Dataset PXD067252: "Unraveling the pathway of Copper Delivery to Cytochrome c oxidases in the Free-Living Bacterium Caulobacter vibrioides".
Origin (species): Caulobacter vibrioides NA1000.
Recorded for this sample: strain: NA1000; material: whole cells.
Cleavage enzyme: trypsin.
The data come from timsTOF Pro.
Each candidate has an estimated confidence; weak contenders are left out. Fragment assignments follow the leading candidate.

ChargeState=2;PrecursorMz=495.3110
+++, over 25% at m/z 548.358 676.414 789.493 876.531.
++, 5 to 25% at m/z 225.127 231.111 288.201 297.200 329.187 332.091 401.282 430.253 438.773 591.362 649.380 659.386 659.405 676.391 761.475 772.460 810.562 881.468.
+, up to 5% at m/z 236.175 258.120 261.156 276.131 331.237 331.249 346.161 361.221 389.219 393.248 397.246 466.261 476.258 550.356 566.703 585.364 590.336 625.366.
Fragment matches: 288.20 = y2, 401.28 = y3, 548.36 = y4, 676.41 = y5, 789.49 = y6, 876.53 = y7, 438.77 = y7^2, 659.39 = y5-NH3, 772.46 = y6-NH3, 430.25 = y7-NH3^2, 389.22 = int LQF
Sequence: ISLQFLIR [near certain, 99%]
Modified residues: none
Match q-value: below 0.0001
Protein match: TetR-family transcriptional regulator (CCNA_02161, A0A0H3C9Q1)
Taxon: Caulobacter vibrioides